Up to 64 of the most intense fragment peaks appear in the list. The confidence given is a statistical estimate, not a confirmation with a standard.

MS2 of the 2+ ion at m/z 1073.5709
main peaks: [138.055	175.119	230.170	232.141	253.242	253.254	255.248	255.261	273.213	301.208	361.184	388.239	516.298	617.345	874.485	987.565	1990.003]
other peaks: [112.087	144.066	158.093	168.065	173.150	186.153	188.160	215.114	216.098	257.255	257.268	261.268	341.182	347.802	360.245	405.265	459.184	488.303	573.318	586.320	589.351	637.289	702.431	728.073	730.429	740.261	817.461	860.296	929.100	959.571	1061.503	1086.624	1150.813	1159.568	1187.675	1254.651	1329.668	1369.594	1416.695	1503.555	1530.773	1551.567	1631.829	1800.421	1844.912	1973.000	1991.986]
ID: [+229.1629]-ASQTLSGLVTQQNLDEGR
Confidence: 99%
Elemental formula: C86[13C]4H153N26[15N]O33
Calculated mass: 2145.1229 Da
Intensity explained: 46%
Backbone bonds with an ion: 13 of 17
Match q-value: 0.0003
Species: Mytilus galloprovincialis
Order taken from the database: Q11-D15
Ion assignments: 112.087 imm(R-NH3), 158.093 y1-NH3+, 175.119 y1+, 215.114 y2-NH3+, 230.170 whole tag, 232.141 y2+, 273.213 a1+, 301.208 b1+, 360.245 a2+, 361.184 y3+, 388.239 b2+, 459.184 y4-NH3+, 488.303 a3+, 516.298 b3+, 589.351 a4+, 617.345 b4+, 702.431 a5+, 730.429 b5+, 817.461 b6+, 874.485 b7+, 959.571 a8+, 987.565 b8+, 1086.624 b9+, 1159.568 y10+, 1187.675 b10+, 1254.651 y11-H2O+, 1329.668 y12+, 1416.695 y13+

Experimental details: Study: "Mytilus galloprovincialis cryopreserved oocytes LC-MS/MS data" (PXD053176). Species sampled: Mytilus galloprovincialis. Sample details: material: oocytes; multiplexed conditions: seawater control, DMSO 1.5 M, ethylene glycol 1.5 M, each cryoprotectant with flash freezing or monitored slow freezing; fraction: 4. The digestion used trypsin. Source instrument: LTQ Orbitrap Elite.